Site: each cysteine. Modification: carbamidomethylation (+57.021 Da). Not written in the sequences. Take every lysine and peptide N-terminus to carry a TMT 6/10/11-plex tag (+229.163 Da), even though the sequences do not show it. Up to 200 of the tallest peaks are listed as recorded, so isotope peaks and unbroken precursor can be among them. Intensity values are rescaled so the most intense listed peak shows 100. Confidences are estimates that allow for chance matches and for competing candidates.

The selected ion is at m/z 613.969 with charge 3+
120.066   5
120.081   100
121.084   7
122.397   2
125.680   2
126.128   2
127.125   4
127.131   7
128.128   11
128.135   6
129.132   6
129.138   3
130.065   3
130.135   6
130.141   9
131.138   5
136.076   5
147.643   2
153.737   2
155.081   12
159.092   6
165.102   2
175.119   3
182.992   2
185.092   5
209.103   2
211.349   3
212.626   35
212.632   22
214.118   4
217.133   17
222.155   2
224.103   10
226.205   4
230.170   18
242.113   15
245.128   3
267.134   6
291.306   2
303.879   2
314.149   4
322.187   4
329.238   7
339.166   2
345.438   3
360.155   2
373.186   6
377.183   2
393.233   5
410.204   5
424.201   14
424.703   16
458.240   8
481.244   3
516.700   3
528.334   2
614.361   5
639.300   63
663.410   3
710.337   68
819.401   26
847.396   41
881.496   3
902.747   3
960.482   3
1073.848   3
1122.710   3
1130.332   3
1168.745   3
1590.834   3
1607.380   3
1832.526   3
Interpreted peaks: y1 (120.066) | immonium F (120.081) | immonium F iso1 (121.084) | reporter ion (126.128) | reporter ion (127.125) | reporter ion (127.131) | reporter ion (128.128) | reporter ion (128.135) | reporter ion (129.132) | reporter ion (129.138) | reporter ion (130.135) | reporter ion (130.141) | reporter ion (131.138) | immonium Y (136.076) | internal PG (155.081) | internal SP (185.092) | internal AH (209.103) | internal PF-CO (217.133) | internal PGS-H2O (224.103) | cleaved tag (230.170) | internal PGS (242.113) | internal PF (245.128) | y2 (267.134) | internal AHI (322.187) | internal PGSP (339.166) | internal PFQ (373.186) | y3-H2O (377.183) | b1 (393.233) | b5++ (424.201) | b3 (639.300) | b4 (710.337) | a5 (819.401) | b5 (847.396) | b6 (960.482)
First choice: YMDAHIPGSPFQFT (0.99)
Mods: only the fixed ones
Formula: C83[13C]4H123N18[15N]O23S
Bond coverage: 7 of 13
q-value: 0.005
Observed mass: 1838.885 Da
Cleavage: one end was not made by the enzyme

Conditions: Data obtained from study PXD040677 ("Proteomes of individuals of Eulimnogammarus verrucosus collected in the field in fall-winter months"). The digestion used trypsin. Spectrometer: Q Exactive HF. Charge deconvolution was applied to those fragments whose charge was readable.